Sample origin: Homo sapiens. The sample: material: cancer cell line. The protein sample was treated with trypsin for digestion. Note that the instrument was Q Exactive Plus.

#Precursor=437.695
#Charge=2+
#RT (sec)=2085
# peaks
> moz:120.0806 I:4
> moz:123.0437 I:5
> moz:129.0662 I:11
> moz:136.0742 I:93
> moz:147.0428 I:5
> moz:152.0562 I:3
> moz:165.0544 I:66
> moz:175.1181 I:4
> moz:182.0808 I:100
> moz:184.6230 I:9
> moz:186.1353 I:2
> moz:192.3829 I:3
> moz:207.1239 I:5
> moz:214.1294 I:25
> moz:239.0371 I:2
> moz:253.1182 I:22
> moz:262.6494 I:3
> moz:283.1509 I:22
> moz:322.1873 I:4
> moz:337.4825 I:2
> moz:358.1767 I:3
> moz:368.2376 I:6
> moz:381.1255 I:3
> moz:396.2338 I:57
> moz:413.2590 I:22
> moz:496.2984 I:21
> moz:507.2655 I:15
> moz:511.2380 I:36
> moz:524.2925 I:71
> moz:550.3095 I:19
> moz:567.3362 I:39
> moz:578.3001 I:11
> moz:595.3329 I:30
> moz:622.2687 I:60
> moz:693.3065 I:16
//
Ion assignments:
y1	182.08
y2	253.12
b2	214.13
b3	381.13
b5	622.27
b6	693.31
b3-H3PO4	283.15
b4-H3PO4	396.23
b5-H3PO4	524.29
b5-H3PO4²⁺	262.65
b6-H3PO4	595.33
a2	186.14
imm. Y	136.07
Sequence: RGS[Phospho]LQAY (confident)
Mods: phosphorylation on S3; Theoretical neutral mass: 873.3746 Da; Protein: E3 ubiquitin-protein ligase NEDD4 (NEDD4, P46934); Protein positions: 745-751